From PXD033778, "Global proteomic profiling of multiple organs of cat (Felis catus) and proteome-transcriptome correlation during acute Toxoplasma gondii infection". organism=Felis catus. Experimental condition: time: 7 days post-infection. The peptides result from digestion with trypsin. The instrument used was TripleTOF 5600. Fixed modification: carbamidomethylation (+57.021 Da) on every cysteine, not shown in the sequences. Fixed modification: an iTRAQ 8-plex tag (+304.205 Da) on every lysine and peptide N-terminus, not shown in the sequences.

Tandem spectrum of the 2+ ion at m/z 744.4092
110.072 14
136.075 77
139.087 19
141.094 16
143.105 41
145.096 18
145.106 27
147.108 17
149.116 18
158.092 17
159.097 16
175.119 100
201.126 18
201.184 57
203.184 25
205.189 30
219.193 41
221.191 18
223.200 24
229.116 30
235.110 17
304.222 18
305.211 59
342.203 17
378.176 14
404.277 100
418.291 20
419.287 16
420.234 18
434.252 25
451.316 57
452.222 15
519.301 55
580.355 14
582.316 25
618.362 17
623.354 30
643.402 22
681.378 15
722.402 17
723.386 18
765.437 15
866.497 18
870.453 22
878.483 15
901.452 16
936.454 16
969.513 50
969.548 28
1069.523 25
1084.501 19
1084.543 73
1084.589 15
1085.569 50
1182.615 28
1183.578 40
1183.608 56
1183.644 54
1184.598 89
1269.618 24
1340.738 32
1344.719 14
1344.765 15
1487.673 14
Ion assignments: {"175.119": "y1 +R", "723.386": "y6", "870.453": "y7 +F", "969.513": "y8 +V", "1084.543": "y9 +D", "404.277": "b1 +V", "519.301": "b2 +D", "765.437": "b4 +VF", "866.497": "b5 +T", "158.092": "y1-NH3", "378.176": "y3-NH3", "136.075": "Imm-Y", "305.211": "cleaved tag"}
Top hit: VDVFTNLGYR
Est. probability: 0.99
Modified residues: only the fixed ones
Calculated monoisotopic mass: 1486.8087 Da
Mass error: -3.2 ppm
Matched intensity: 32%
Protein: THO complex 6 (THOC6, A0ABI7WWL0)
Species: Felis catus
Neutral mass: 1486.804 Da